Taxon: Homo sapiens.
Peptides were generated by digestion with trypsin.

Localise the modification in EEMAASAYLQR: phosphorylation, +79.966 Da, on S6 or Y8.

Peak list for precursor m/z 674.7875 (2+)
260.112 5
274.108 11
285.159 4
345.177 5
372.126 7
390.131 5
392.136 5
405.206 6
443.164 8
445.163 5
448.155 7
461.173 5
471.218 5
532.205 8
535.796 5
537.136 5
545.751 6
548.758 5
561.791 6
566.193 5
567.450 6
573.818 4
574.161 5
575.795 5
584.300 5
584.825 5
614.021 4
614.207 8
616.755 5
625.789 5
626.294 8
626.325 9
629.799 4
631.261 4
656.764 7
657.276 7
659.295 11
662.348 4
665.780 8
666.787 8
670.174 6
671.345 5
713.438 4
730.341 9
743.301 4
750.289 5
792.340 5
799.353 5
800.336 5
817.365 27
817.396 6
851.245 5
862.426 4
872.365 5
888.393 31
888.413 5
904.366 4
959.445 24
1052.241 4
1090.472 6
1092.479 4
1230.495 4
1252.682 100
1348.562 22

The modification is on Y8: EEMAASAY[Phospho]LQR. Ion evidence (y4+ at 659.295 and y5+ at 730.341) fits Y8, not S6.

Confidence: confident, 99%
What each peak is:
  659.295 y4+
  730.341 y5+
  817.365 y6+
  888.393 y7+
  959.445 y8+
  1090.472 y9+
  545.751 y9++
  390.131 b3+
  461.173 b4+
  532.205 b5+
  799.353 y6-H2O+
  800.336 y6-NH3+
  471.218 y8-H2O++
  372.126 b3-H2O+
  443.164 b4-H2O+
  625.789 prec-H3PO4++
  665.780 prec-H2O++
  1348.562 prec+